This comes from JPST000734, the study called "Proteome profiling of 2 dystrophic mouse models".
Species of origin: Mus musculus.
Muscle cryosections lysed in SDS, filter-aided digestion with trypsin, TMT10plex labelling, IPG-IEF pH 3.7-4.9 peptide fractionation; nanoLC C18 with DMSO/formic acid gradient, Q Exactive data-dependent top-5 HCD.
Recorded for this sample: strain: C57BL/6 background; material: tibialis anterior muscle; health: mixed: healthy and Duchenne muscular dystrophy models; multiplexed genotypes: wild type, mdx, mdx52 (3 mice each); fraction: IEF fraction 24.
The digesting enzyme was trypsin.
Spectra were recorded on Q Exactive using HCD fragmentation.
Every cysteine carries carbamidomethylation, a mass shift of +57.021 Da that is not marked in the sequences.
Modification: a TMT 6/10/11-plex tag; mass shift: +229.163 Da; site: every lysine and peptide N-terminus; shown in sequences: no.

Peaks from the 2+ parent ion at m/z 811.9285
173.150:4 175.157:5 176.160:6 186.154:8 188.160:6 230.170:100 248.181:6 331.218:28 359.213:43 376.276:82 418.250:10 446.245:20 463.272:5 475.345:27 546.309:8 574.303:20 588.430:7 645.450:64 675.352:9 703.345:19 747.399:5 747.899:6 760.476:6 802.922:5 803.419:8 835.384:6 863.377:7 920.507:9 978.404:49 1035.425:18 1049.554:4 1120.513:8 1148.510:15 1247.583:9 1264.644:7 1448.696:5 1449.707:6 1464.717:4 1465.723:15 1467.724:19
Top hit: ESQECDGLVK
Match probability: 99%
Modified residues: only the fixed ones
Theoretical neutral mass: 1621.8387 Da
Precursor error: +2.3 ppm
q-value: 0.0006
Protein match: Xin actin-binding repeat-containing protein 2 (Xirp2, Q4U4S6)
Protein positions: 1025-1034
Protein's organism: Mus musculus
Order taken from the database: none
Annotation: 230.170: cleaved tag | 376.276: y1 | 645.450: y4 | 978.404: b6 | 359.213: b1 | 331.218: a1 | 475.345: y2 | 574.303: b3 | 446.245: b2 | 703.345: b4 | 1035.425: b7 | 1148.510: b8 | 418.250: a2 | 675.352: a4 | 1247.583: b9 | 920.507: y6 | 803.419: precursor-NH3++ | 1120.513: a8 | 546.309: a3 | 863.377: b5 | 1264.644: y9 | 588.430: y3 | 835.384: a5 | 760.476: y5 | 802.922: precursor-H2O++ | 1049.554: y7